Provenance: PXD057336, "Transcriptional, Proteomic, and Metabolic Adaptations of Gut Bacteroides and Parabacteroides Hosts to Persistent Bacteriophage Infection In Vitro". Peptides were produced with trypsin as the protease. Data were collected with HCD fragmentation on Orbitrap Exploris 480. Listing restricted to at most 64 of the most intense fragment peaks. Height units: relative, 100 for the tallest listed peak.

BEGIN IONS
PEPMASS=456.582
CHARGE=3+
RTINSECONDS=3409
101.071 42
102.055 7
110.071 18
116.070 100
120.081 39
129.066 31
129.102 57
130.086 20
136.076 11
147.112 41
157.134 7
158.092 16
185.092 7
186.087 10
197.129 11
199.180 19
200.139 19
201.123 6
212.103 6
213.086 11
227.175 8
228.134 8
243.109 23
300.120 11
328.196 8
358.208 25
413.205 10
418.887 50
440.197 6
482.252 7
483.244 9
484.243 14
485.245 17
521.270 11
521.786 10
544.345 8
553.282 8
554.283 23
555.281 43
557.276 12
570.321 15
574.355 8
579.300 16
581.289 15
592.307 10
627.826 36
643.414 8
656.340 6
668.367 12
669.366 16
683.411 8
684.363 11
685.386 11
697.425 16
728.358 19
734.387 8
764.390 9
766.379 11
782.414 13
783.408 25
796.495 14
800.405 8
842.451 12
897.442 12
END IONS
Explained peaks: 110.071 [imm H], 129.102 [y1-H2O], 130.086 [y1-NH3], 136.076 [imm Y], 147.112 [y1], 358.208 [y3], 413.205 [b4], 418.887 [y11+++], 521.270 [y4], 521.786 [y9++], 579.300 [y10++], 592.307 [y5], 627.826 [y11++], 684.363 [p++], 842.451 [y7]
What it could be:
- IPDSILHAYPNK	99%
Formula: C63H98N16O18
Monoisotopic mass: 1366.7245 Da
Intensity explained: 30%
Bonds covered: 9 of 11
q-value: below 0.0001
From protein: Phosphoribosylglycinamide formyltransferase (purN, A0A6N2X1C5)
Residues: 89-100
Species: Bacteroides intestinalis
Residues whose order the peaks leave open: L6-H7, P10-N11